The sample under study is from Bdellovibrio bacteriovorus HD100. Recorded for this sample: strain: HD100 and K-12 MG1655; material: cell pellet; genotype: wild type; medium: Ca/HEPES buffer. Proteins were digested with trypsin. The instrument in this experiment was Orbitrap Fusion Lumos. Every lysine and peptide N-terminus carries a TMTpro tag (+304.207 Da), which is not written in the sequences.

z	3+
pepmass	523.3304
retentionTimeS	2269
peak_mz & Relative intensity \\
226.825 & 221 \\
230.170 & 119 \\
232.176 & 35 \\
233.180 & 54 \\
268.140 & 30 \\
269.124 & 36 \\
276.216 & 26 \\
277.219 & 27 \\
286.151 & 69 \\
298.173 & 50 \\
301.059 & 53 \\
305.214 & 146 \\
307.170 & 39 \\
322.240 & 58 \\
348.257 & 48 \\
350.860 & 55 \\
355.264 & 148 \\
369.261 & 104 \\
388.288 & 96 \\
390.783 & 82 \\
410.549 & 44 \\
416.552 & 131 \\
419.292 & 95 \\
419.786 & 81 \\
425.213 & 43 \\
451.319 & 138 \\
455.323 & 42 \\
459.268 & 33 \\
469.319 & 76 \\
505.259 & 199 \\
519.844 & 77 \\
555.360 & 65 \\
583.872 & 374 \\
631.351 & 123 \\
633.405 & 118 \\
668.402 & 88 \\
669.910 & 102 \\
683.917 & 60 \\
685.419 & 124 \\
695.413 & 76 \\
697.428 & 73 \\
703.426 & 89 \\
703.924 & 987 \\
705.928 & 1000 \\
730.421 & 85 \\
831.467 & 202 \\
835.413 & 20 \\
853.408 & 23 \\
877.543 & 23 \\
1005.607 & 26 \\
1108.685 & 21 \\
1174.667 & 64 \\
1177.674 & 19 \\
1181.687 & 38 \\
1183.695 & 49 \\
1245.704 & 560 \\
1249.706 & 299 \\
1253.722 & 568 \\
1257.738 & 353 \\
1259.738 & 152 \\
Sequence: KTVTAGVQR
How sure: almost certain, 99%
PTMs: only the fixed ones
Molecular formula: C56[13C]14H124N16[15N]4O19
Calculated mass: 1566.9703 Da
Residues the ladder does not order: none
Fragment ions: 286.151 [y2-NH3], 305.214 [tag ion], 307.170 [y6-H2O²⁺], 369.261 [b1²⁺], 419.786 [b2²⁺], 459.268 [y4], 469.319 [b3²⁺], 519.844 [b4²⁺], 555.360 [b5²⁺], 583.872 [b6²⁺], 631.351 [y6], 633.405 [b7²⁺], 697.428 [b8²⁺], 730.421 [y7], 831.467 [y8]